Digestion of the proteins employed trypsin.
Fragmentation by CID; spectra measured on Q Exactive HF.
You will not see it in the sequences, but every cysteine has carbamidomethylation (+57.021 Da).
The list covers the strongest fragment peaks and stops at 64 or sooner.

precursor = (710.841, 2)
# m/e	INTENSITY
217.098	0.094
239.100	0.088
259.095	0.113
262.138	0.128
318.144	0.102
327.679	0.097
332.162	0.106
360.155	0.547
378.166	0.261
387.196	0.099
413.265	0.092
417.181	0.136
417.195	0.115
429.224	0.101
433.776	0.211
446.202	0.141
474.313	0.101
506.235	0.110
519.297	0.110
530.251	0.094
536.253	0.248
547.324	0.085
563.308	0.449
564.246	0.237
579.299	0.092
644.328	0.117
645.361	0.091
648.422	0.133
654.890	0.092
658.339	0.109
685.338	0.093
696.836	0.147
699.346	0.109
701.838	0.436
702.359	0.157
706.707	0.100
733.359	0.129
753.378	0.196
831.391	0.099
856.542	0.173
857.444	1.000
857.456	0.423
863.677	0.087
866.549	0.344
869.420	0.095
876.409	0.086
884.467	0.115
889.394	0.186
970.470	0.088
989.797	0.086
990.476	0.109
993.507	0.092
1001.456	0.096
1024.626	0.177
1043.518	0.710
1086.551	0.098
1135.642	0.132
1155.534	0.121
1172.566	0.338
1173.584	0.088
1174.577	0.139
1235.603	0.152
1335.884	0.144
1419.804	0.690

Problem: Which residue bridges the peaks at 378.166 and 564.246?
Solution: For a gap of 186.080, the match is tryptophan (W), with residue mass 186.079.

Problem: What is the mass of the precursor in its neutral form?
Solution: 1419.667 Da, obtained as 2 × (m/z − 1.00728).

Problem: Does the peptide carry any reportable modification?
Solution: None to report.

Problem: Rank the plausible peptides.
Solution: FTEWFFSTIDK
Certainty: 0.99

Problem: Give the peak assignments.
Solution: y(2) at 262.138; b(3)-H2O at 360.155; b(3) at 378.166; y(7)++ at 429.224; a(4) at 536.253; y(5) at 563.308; b(4) at 564.246; parent-H2O++ at 701.838; y(7) at 857.444; y(8) at 1043.518; y(9)-NH3 at 1155.534; y(9) at 1172.566

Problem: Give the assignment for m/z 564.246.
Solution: m/z 564.246, ion b(4), the first 4 residues (FTEW), charge 1+.

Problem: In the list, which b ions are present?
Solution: b3 and b4.